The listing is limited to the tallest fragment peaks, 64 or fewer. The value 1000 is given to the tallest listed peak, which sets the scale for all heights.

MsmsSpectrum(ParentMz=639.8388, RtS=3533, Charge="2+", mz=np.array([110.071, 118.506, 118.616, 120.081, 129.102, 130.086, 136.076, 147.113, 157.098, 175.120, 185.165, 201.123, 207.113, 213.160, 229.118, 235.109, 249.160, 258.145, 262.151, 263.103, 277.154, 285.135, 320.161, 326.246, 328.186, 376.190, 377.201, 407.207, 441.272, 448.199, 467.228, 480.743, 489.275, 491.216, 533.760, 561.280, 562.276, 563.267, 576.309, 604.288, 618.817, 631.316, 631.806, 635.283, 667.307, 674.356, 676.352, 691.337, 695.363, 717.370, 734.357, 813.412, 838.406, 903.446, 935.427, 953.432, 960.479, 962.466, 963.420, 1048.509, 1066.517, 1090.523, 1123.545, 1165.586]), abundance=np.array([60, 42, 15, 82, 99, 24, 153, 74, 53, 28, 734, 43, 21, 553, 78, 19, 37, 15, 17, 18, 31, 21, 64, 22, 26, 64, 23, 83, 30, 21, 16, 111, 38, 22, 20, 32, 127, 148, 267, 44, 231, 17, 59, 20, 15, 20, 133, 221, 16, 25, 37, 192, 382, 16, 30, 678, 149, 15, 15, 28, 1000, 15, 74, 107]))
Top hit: IVIDFDSINSR
Posterior probability: 99%
Could also be: nothing close
Monoisotopic mass: 1277.6616 Da
Error: +1.2 ppm
Explained intensity: 66%
Cleavages seen: 10 of 10
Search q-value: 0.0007
Ion assignments:
175.120: y1
262.151: y2
376.190: y3
489.275: y4
576.309: y5
691.337: y6
838.406: y7
953.432: y8
1066.517: y9
533.760: y9++
1165.586: y10
213.160: b2
326.246: b3
441.272: b4
935.427: y8-H2O
1048.509: y9-H2O
185.165: a2
201.123: SI internal
229.118: ID internal
235.109: DF-CO internal
263.103: DF internal
328.186: VID internal
491.216: IDFD internal
120.081: Imm-F

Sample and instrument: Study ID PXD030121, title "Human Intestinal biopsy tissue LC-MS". Sample origin: Homo sapiens. Sample conditions: material: colon biopsy tissue; clinical group: severe ulcerative colitis; treatment: none (no infliximab history). Proteolytic enzyme: trypsin. The instrument in this experiment was Orbitrap Exploris 480; ions were fragmented by HCD.